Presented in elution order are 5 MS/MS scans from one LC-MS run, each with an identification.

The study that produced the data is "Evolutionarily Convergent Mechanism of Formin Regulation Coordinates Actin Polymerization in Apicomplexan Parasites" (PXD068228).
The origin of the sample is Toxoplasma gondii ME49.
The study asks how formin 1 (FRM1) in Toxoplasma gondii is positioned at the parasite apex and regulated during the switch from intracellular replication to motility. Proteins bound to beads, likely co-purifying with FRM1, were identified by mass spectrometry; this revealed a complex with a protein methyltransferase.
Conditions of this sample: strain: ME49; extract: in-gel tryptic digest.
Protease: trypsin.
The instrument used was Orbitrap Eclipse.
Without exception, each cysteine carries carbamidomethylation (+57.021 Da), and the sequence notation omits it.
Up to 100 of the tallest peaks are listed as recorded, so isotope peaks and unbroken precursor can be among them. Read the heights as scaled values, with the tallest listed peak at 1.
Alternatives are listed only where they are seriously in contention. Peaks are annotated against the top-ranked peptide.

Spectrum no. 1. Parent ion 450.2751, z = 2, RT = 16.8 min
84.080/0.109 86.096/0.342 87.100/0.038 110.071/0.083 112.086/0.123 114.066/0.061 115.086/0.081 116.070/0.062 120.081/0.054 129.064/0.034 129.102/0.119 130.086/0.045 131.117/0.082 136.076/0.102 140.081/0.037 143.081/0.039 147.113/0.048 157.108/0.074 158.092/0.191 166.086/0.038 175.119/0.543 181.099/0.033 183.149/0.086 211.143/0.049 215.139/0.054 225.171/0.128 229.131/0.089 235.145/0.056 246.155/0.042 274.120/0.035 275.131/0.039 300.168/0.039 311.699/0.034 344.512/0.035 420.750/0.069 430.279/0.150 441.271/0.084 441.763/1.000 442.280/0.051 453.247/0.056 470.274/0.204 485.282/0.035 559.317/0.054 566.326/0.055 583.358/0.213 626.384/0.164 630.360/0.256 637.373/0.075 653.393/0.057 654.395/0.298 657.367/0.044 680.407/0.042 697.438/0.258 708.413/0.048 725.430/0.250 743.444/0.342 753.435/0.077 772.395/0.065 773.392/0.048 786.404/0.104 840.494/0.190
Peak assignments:
- 175.119: y1 +R
- 246.155: y2 +A
- 430.279: y4 +LA
- 559.317: y5 +E
- 630.360: y6 +A
- 743.444: y7 +L
- 470.274: b4
- 583.358: b5 +L
- 654.395: b6 +A
- 725.430: b7 +A
- 157.108: y1-H2O
- 158.092: y1-NH3
- 229.131: y2-NH3
- 300.168: y3-NH3
- 453.247: b4-NH3
- 566.326: b5-NH3
- 637.373: b6-NH3
- 708.413: b7-NH3
- 442.280: a4
- 697.438: a7
- 441.271: p-H2O 2+
- 441.763: p-NH3 2+
- 115.086: int AA-CO
- 143.081: int AA
- 86.096: imm. L/I
- 112.086: imm. R-NH3
- 87.100: imm. L/I M+1
Leading candidate: RLAELAAR
Certainty: secure, 99%
Other candidates: n/a
Modified residues: none
Neutral mass: 898.536 Da

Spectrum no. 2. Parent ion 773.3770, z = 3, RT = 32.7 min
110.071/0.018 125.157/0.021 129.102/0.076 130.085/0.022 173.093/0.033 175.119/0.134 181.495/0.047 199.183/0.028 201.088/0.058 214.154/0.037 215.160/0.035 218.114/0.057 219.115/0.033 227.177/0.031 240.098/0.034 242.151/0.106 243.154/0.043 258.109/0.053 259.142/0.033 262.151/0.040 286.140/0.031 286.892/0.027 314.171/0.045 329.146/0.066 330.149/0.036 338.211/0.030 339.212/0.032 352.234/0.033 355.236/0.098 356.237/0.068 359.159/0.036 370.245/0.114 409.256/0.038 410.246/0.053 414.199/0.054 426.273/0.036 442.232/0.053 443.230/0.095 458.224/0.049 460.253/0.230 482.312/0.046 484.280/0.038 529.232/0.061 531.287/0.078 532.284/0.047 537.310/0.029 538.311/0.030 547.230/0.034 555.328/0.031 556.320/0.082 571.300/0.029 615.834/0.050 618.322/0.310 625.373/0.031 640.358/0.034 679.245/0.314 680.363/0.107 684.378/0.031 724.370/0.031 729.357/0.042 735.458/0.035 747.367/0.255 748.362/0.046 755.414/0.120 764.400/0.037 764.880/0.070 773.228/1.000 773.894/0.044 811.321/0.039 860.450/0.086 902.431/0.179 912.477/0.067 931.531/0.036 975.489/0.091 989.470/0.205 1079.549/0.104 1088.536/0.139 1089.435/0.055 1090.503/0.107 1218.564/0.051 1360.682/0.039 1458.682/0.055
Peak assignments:
- 175.119: y1 +R
- 460.253: y4 +PST
- 531.287: y5 +A
- 618.322: y6 +S
- 747.367: y7 +E
- 860.450: y8 +L
- 975.489: y9 +D
- 1090.503: y10 +D
- 1218.564: y11 +Q
- 370.245: b3 +KLQ
- 625.373: b6 +PAS
- 912.477: b9 +GTE
- 1458.682: b14
- 259.142: y2-NH3
- 443.230: y4-NH3
- 729.357: y7-H2O
- 352.234: b3-H2O
- 286.140: int PST
- 414.199: int PASGT
Leading candidate: KLQPASGTETSQDDLESAPSTR
Certainty: secure, 99%
Other candidates: n/a
Modified residues: none
Neutral mass: 2317.109 Da

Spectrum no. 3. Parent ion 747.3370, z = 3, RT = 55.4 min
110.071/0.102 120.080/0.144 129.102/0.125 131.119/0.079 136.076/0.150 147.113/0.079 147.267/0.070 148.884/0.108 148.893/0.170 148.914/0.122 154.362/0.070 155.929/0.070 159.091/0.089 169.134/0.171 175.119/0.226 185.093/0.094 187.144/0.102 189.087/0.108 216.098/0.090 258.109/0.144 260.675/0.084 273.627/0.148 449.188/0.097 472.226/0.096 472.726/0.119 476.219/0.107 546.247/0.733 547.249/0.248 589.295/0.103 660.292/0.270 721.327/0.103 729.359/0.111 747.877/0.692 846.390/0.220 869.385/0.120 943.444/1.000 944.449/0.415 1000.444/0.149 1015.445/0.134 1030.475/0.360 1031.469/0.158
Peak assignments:
- 175.119: y1 +R
- 546.247: y5
- 273.627: y5 2+
- 660.292: y6 +N
- 846.390: y8 +VS
- 943.444: y9 +P
- 472.226: y9 2+
- 1030.475: y10 +S
- 189.087: b2 +TS
- 258.109: b3-H2O
- 476.219: b5-H2O
- 589.295: b6-H2O
- 185.093: int SP
- 216.098: int QS
- 120.080: imm. F
- 547.249: y5 M+1
- 944.449: y9 M+1
- 1031.469: y10 M+1
Leading candidate: TSSFALDSESGQSPVSNPGGCR
Certainty: probable, 90%
Other candidates: n/a
Modified residues: only the fixed ones
Neutral mass: 2238.989 Da

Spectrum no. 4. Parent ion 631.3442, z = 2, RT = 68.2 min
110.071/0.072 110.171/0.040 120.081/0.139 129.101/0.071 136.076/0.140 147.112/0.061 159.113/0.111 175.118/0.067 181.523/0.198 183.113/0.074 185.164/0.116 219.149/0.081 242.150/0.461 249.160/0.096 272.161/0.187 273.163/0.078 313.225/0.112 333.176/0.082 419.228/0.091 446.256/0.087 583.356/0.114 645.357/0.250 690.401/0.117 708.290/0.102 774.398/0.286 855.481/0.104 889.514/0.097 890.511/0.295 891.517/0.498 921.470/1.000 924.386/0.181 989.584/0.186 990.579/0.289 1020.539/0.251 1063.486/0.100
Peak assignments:
- 147.112: y1 +K
- 333.176: y3 +GE
- 446.256: y4 +L
- 645.357: y6 +AQ
- 774.398: y7 +E
- 921.470: y8 +F
- 1020.539: y9 +V
- 242.150: b3 +AGL
- 129.101: y1-H2O
- 120.081: imm. F
Leading candidate: AGLVFEAQLGEK
Certainty: secure, 99%
Other candidates: n/a
Modified residues: none
Neutral mass: 1260.674 Da

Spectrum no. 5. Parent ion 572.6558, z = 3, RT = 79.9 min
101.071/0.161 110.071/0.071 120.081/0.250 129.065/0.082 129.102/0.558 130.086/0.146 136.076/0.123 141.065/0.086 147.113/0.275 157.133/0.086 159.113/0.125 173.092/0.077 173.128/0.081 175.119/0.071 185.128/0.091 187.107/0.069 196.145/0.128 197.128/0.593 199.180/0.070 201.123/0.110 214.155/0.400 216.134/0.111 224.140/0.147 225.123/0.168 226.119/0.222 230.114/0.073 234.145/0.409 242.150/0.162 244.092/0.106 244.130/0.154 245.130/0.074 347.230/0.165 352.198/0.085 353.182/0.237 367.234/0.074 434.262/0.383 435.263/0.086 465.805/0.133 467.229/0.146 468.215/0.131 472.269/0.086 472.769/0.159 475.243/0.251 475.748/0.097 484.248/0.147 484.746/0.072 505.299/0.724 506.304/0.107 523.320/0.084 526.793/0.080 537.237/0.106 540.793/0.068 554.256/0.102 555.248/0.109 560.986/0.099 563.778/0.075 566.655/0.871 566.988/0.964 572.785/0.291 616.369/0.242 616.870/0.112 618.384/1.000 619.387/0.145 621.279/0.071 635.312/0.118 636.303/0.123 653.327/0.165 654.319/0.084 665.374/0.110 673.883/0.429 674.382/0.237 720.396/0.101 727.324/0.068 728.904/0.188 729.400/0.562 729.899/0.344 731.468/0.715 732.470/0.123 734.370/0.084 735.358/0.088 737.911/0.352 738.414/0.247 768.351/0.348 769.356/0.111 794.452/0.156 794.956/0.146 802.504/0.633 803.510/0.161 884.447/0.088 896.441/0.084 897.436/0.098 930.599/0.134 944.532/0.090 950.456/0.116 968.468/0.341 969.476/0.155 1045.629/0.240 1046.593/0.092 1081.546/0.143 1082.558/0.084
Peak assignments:
- 147.113: y1 +K
- 234.145: y2 +S
- 347.230: y3 +L
- 434.262: y4 +S
- 505.299: y5 +A
- 618.384: y6 +L
- 731.468: y7 +L
- 802.504: y8 +A
- 930.599: y9 +K
- 465.805: y9 2+
- 1045.629: y10 +D
- 523.320: y10 2+
- 616.369: y12 2+ +SV
- 673.883: y13 2+ +D
- 737.911: y14 2+ +Q
- 794.452: y15 2+ +L
- 242.150: b2 +QL
- 129.102: y1-H2O
- 130.086: y1-NH3
- 216.134: y2-H2O
- 665.374: y13-NH3 2+
- 728.904: y14-H2O 2+
- 729.400: y14-NH3 2+
- 224.140: b2-H2O
- 225.123: b2-NH3
- 352.198: b3-H2O
- 353.182: b3-NH3
- 467.229: b4-H2O
- 468.215: b4-NH3
- 554.256: b5-H2O
- 555.248: b5-NH3
- 653.327: b6-H2O
- 768.351: b7-H2O
- 896.441: b8-H2O
- 897.436: b8-NH3
- 968.468: b9-NH3
- 484.248: b9-H2O 2+
- 1081.546: b10-NH3
- 540.793: b10-H2O 2+
- 101.071: a1
- 214.155: a2
- 566.655: p-H2O 3+
- 157.133: int AL-CO
- 159.113: int SV-CO
- 173.128: int SL-CO
- 185.128: int AL
- 187.107: int SV
- 201.123: int SL
- 244.092: int QD
- 244.130: int DK
- 435.263: y4 M+1
- 484.746: b9-H2O 2+ M+1
- 506.304: y5 M+1
- 566.988: p-H2O 3+ M+1
- 616.870: y12 2+ M+1
- 619.387: y6 M+1
- 674.382: y13 2+ M+1
- 729.899: y14-NH3 2+ M+1
- 732.470: y7 M+1
- 738.414: y14 2+ M+1
- 769.356: b7-H2O M+1
- 794.956: y15 2+ M+1
- 803.510: y8 M+1
- 969.476: b9-NH3 M+1
- 1082.558: b10-NH3 M+1
Leading candidate: QLQDSVDKALLASLSK
Certainty: secure, 99%
Other candidates: n/a
Modified residues: none
Neutral mass: 1714.946 Da